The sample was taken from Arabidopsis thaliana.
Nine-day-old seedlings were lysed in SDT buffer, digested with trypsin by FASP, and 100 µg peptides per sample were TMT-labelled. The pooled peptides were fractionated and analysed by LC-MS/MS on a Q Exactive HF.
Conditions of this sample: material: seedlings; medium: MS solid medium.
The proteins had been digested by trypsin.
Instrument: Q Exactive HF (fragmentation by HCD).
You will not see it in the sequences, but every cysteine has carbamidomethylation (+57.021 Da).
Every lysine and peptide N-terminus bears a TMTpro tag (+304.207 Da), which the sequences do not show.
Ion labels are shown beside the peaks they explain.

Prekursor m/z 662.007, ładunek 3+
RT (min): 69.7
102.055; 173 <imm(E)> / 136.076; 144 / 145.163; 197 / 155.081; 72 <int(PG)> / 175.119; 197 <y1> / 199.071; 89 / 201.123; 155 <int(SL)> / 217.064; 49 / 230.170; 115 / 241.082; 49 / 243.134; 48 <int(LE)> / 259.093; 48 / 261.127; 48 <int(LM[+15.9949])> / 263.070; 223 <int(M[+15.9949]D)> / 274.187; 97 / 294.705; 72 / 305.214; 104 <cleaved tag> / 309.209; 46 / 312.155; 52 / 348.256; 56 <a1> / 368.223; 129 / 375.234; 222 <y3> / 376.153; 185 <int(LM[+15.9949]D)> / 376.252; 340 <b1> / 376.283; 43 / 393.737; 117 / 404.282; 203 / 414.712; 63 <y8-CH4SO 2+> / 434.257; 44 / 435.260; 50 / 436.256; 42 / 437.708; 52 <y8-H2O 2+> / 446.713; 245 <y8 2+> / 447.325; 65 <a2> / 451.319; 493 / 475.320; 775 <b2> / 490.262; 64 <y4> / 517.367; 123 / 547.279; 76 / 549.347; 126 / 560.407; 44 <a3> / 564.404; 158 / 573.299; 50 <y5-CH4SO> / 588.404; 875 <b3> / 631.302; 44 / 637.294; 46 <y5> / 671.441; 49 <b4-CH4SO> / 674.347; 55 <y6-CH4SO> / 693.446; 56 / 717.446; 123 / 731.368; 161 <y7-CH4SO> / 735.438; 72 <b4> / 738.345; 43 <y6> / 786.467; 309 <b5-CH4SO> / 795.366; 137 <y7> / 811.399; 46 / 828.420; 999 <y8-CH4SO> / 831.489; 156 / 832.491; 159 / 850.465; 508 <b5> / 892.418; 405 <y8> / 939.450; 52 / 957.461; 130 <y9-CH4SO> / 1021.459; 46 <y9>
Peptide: AVLM[+15.9949]DLEPGTM[+15.9949]DSLR
Match probability: 0.50
Competing matches: AVLM[+15.9949]DLEPGTM[+15.9949]DSIR - 0.50
The I/L forms fit the peaks equally well.
Precursor neutral mass: 1982.999 Da